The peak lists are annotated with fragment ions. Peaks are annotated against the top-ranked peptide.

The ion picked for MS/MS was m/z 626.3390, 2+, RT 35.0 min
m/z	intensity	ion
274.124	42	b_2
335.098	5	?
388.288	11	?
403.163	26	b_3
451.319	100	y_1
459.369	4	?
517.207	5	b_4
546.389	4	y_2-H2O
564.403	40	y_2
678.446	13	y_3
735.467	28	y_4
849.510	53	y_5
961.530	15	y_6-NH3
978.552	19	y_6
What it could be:
#1 C(+57.02)LENGNLK(+304.21) - 0.99
Formula: C46[13C]7H91N13[15N]2O17S; Theoretical neutral mass: 1250.6614 Da; Mass error: +1.7 ppm; Protein's organism: Homo sapiens; Precursor neutral mass: 1250.663 Da

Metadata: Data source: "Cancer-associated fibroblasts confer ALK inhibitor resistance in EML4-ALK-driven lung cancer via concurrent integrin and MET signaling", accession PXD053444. The sample was taken from Homo sapiens. Sample details: run type: fraction series; extract: whole proteome (no phospho-enrichment); tmt channels: vehicle (DMSO) or ALK inhibitor (AL1), monoculture or coculture with fibroblasts, 4 replicates each; fraction: 06. The proteins had been digested by trypsin. Measurements were performed with Q Exactive as the instrument.